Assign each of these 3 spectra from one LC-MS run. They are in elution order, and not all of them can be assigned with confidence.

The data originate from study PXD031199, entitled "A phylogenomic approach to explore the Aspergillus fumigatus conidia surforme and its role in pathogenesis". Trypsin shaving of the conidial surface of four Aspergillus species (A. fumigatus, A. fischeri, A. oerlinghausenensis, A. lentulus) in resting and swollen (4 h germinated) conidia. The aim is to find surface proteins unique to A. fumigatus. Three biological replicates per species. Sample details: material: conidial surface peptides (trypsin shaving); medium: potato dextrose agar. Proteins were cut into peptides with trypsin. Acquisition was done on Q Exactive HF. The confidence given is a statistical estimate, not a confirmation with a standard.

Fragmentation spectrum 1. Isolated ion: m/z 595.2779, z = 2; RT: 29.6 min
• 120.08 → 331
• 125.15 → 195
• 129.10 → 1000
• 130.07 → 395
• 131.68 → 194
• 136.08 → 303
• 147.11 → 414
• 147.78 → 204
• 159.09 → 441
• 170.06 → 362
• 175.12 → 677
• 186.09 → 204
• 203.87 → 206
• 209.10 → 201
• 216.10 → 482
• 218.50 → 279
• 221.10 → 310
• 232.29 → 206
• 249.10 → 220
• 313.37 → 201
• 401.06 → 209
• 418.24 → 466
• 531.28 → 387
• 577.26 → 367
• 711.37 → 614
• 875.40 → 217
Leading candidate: no confident match

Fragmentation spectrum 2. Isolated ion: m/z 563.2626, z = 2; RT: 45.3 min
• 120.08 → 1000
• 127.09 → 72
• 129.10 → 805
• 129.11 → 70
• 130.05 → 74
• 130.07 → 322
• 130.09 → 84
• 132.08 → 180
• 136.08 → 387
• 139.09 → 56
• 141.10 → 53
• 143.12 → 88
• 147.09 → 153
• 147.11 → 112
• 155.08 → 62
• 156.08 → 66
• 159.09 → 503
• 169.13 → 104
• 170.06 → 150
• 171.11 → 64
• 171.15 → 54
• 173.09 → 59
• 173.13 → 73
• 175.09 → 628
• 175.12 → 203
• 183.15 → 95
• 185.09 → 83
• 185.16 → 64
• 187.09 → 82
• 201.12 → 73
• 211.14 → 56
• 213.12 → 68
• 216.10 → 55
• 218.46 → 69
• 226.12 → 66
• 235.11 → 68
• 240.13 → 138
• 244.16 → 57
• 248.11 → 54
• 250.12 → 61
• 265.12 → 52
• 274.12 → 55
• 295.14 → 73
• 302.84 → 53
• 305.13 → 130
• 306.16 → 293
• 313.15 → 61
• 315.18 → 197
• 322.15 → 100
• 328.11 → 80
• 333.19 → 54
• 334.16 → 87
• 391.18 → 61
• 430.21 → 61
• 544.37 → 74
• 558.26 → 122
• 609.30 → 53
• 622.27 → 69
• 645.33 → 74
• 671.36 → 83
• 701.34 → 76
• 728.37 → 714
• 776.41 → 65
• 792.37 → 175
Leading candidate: not identified

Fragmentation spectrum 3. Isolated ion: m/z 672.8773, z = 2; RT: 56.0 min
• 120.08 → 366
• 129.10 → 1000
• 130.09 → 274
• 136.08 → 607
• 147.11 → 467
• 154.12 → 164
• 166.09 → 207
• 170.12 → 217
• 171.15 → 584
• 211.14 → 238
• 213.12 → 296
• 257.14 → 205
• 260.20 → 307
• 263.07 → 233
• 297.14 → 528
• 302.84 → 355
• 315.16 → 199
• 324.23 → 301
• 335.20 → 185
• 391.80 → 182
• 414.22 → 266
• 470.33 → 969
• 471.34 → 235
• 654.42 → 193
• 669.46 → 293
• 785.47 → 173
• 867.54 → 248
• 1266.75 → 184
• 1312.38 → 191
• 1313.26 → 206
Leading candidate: none found